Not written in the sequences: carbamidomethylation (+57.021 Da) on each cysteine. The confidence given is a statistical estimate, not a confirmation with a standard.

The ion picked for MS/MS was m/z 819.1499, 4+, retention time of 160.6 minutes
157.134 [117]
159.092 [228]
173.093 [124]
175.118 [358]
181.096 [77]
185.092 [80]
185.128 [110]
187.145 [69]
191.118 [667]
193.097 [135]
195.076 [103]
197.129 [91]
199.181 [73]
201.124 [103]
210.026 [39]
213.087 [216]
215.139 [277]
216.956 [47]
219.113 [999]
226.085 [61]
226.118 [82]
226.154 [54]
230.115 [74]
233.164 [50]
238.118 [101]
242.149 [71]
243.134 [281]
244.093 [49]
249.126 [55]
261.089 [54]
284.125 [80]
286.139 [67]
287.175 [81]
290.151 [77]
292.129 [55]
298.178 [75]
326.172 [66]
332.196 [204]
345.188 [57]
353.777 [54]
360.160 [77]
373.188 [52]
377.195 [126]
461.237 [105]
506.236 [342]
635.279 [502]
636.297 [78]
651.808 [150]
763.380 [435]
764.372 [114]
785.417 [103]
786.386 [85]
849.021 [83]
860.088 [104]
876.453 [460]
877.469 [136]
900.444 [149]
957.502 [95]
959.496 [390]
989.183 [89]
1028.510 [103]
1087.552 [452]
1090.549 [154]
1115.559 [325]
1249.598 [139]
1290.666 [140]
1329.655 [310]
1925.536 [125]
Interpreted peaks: 175.118 y(1) | 377.195 y(3) | 506.236 y(4) | 635.279 y(5) | 763.380 y(6) | 876.453 y(7) | 219.113 b(2) | 332.196 b(3) | 461.237 b(4) | 373.188 y(6)-H2O++ | 959.496 y(8)-CH4SO | 1087.552 y(9)-CH4SO | 191.118 a(2) | 230.115 int. TAG | 292.129 int. AGY
Peptide call: FAIETAGYQDTVARLEDEIQM[+15.9949]LKEEMAR
Confidence in the match: 90%
Modifications: oxidation on M21; Mass error: +0.4 ppm; Explained intensity: 47%; Backbone bonds with an ion: 9 of 27; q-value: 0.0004

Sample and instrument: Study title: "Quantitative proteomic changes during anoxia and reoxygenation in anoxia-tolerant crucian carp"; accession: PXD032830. Conditions of this sample: organism: Carassius carassius. The digestion used trypsin. Run on Q Exactive.